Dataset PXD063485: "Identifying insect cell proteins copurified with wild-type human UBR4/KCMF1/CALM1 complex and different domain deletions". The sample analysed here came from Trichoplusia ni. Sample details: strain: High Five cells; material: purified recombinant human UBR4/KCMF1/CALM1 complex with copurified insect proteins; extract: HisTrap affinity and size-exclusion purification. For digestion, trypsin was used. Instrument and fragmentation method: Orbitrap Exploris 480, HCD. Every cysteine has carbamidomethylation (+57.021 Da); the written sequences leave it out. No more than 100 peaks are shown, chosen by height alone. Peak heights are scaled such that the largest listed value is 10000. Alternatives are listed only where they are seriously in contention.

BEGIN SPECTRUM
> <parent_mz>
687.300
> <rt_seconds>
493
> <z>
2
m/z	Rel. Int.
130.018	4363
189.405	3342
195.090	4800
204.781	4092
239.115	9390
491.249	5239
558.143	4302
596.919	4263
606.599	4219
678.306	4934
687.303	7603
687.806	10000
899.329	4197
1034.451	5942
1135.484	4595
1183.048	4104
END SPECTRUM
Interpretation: HTTAENNDSEQK (leaning)
Peaks accounted for: 239.115 is b(2); 491.249 is y(4); 678.306 is precursor-H2O++; 687.303 is precursor++; 687.806 is precursor++ M+1; 1034.451 is y(9); 1135.484 is y(10)